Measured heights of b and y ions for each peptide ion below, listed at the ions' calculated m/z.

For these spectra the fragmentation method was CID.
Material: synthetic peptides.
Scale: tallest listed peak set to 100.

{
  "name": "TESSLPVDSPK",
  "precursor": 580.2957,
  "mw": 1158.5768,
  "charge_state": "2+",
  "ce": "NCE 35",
  "mass_to_charge": [231.098, 244.166, 318.130, 331.198, 405.162, 446.225, 465.251, 518.246, 529.772, 545.293, 642.346, 755.430, 829.394, 842.462, 916.426, 929.494],
  "I": [30, 1, 5, 5, 2, 2, 4, 18, 1, 2, 68, 12, 3, 15, 1, 100],
  "assignment": ["b2", "y2", "b3", "y3", "b4", "y4", "y9^2", "b5", "y10^2", "y5", "y6", "y7", "b8", "y8", "b9", "y9"]
}

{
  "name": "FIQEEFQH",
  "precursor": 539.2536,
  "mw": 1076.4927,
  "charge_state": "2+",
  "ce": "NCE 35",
  "mass_to_charge": [156.077, 261.160, 284.135, 389.218, 409.177, 431.204, 465.719, 518.261, 560.246, 647.304, 689.289, 794.372, 817.348, 922.430, 930.432],
  "I": [2, 35, 4, 21, 54, 21, 7, 9, 17, 11, 50, 4, 100, 5, 2],
  "assignment": ["y1", "b2", "y2", "b3", "y6^2", "y3", "y7^2", "b4", "y4", "b5", "y5", "b6", "y6", "b7", "y7"]
}

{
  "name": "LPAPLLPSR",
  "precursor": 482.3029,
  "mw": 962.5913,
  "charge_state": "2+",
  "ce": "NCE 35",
  "mass_to_charge": [211.144, 282.181, 341.716, 359.204, 377.235, 379.234, 425.761, 472.288, 492.318, 585.372, 605.402, 682.425, 753.462, 850.515],
  "I": [33, 32, 91, 31, 30, 3, 73, 16, 7, 15, 8, 100, 52, 7],
  "assignment": ["b2", "b3", "y6^2", "y3", "y7^2", "b4", "y8^2", "y4", "b5", "y5", "b6", "y6", "y7", "y8"]
}

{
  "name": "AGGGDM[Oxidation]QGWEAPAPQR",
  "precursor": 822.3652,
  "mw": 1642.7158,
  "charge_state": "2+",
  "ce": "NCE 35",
  "mass_to_charge": [358.136, 400.230, 471.267, 505.171, 568.320, 570.283, 633.230, 639.357, 643.801, 690.251, 729.825, 758.336, 768.400, 786.847, 876.331, 954.479, 1005.373, 1011.501, 1076.410, 1139.559, 1173.463, 1244.500, 1286.595, 1469.611],
  "I": [3, 38, 5, 3, 100, 2, 5, 67, 3, 3, 3, 13, 33, 4, 9, 10, 26, 20, 35, 7, 3, 27, 6, 6],
  "assignment": ["b5", "y3", "y4", "b6", "y5", "y10^2", "b7", "y6", "y11^2", "b8", "y13^2", "y14^2", "y7", "y15^2", "b9", "y8", "b10", "y9", "b11", "y10", "b12", "b13", "y11", "b15"]
}

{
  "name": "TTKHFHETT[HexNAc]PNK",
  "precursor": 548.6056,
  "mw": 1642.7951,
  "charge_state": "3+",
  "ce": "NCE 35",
  "mass_to_charge": [376.696, 515.246, 657.310, 721.357, 892.426],
  "I": [1, 2, 4, 100, 3],
  "assignment": ["b6^2", "y7^2", "y9^2", "y10^2", "y6"]
}

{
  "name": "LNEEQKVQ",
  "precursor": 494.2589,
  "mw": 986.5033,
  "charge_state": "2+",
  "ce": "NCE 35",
  "mass_to_charge": [147.076, 228.134, 246.145, 357.177, 371.690, 374.240, 380.695, 421.224, 437.717, 486.219, 502.298, 614.278, 631.341, 742.373, 760.384, 841.441, 874.427],
  "I": [15, 34, 10, 20, 4, 21, 4, 3, 18, 100, 21, 13, 35, 16, 68, 60, 5],
  "assignment": ["y1", "b2", "y2", "b3", "b6^2", "y3", "y6^2", "b7^2", "y7^2", "b4", "y4", "b5", "y5", "b6", "y6", "b7", "y7"]
}

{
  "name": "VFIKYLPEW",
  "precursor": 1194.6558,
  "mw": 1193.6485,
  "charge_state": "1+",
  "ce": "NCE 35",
  "mass_to_charge": [360.228, 431.193, 488.323, 544.277, 651.386, 764.471, 835.435, 861.523, 948.519, 990.566],
  "I": [2, 3, 4, 2, 16, 100, 5, 3, 4, 13],
  "assignment": ["b3", "y3", "b4", "y4", "b5", "b6", "y6", "b7", "y7", "b8"]
}

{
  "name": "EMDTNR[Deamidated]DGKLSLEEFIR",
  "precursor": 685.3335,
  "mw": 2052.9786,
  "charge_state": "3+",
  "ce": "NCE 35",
  "mass_to_charge": [261.090, 288.203, 347.182, 376.117, 403.724, 435.271, 447.240, 460.674, 477.165, 503.782, 524.722, 564.314, 567.830, 581.264, 591.208, 596.340, 624.780, 653.854, 693.357, 732.396, 745.843, 748.293, 789.418, 806.441, 810.365, 839.942, 863.320, 883.899, 893.473, 897.455, 940.441, 962.975, 1006.557, 1048.436],
  "I": [2, 13, 3, 1, 10, 27, 13, 2, 2, 7, 4, 52, 5, 16, 3, 30, 13, 46, 100, 20, 9, 3, 27, 59, 6, 10, 4, 10, 47, 44, 7, 3, 10, 1],
  "assignment": ["b2", "y2", "y5^2", "b3", "y6^2", "y3", "y7^2", "b8^2", "b4", "y8^2", "b9^2", "y4", "y9^2", "b10^2", "b5", "y10^2", "b11^2", "y11^2", "y5", "y12^2", "b13^2", "b6", "y13^2", "y6", "b14^2", "y14^2", "b7", "b15^2", "y7", "y15^2", "b16^2", "y16^2", "y8", "b9"]
}